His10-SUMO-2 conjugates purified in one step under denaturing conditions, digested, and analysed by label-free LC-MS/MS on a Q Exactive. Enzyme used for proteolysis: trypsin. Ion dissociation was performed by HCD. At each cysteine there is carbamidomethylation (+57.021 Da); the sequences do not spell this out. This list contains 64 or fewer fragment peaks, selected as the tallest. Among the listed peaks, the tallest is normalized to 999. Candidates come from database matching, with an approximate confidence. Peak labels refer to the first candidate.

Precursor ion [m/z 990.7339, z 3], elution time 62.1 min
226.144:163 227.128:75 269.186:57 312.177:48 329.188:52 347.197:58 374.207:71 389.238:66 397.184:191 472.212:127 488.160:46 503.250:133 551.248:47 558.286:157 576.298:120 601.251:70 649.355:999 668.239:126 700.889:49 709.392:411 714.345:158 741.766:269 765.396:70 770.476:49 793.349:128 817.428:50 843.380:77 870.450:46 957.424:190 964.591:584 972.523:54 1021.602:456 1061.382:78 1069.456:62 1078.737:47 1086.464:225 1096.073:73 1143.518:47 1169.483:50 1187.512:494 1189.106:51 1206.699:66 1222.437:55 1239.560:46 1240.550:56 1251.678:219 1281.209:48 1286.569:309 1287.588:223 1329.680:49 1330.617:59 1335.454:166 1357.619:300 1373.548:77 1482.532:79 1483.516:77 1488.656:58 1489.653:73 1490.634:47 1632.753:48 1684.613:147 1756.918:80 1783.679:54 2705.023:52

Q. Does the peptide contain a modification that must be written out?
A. No, none.

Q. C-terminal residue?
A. Arginine, i.e. R.

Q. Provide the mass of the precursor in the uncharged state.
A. Subtract 1.00728 from the m/z and multiply the result by 3: 2969.180 Da.

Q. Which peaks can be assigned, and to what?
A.
1187.512 → y9+
1286.569 → y10+
1357.619 → y11+
741.766 → b10++
1086.464 → y8+
957.424 → y7+
1335.454 → b9+
714.345 → y5+
1684.613 → b12+
472.212 → y3+
668.239 → b9++
1482.532 → b10+
1061.382 → b7+
843.380 → y6+
1489.653 → y12+ M+1
601.251 → y4+
1488.656 → y12+
1783.679 → b13+
312.177 → y2+

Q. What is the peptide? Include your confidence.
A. RYYCCEECNFMAVTENELECHR
Confidence in the match: firm

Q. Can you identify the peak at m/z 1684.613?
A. The identity of the m/z 1684.613 peak is b12+: the first 12 residues (RYYCCEECNFMA), charge 1+.